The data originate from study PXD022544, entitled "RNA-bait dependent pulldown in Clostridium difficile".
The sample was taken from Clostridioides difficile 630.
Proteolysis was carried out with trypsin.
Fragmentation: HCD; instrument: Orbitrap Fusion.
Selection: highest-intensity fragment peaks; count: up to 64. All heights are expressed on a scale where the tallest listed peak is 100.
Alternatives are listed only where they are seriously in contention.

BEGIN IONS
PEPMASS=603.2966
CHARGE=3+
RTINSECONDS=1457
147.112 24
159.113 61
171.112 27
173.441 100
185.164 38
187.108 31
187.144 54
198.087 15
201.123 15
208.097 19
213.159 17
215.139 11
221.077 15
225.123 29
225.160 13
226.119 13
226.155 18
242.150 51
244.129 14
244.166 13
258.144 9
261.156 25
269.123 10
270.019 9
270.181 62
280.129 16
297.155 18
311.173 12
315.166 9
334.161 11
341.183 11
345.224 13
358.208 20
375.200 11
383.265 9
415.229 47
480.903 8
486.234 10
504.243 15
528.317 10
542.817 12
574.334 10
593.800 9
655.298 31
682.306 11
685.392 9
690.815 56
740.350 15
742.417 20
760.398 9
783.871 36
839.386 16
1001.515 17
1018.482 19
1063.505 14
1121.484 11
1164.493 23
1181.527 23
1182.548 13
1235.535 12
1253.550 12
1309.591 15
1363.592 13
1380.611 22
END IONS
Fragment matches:
ion	m/z
y1+ +K	147.112
y2+ +N	261.156
y3+ +N	375.200
y4+ +E	504.243
y8+	1018.482
y9+ +Y	1181.527
y11+ +GA	1309.591
y11++	655.298
y12+ +A	1380.611
y12++	690.815
y13++ +V	740.350
y14++ +S	783.871
b2+ +LQ	242.150
y2-NH3+	244.129
y4-H2O+	486.234
y9-NH3+	1164.493
y10-NH3+	1235.535
y12-NH3+	1363.592
y12-NH3++	682.306
y15-NH3++	839.386
b2-NH3+	225.123
b3-H2O+	311.173
SVA internal	258.144
QSV-H2O internal	297.155
QSV internal	315.166
Ranked matches:
1. LQSVAGAYWRGDENNK | 0.99
PTMs: none | Formula: C78H118N24O26 | Monoisotopic mass: 1806.8649 Da | Intensity explained: 39% | Organism: Clostridioides difficile | Order not shown by the fragments: L1-Q2, G6-A7, W9-D12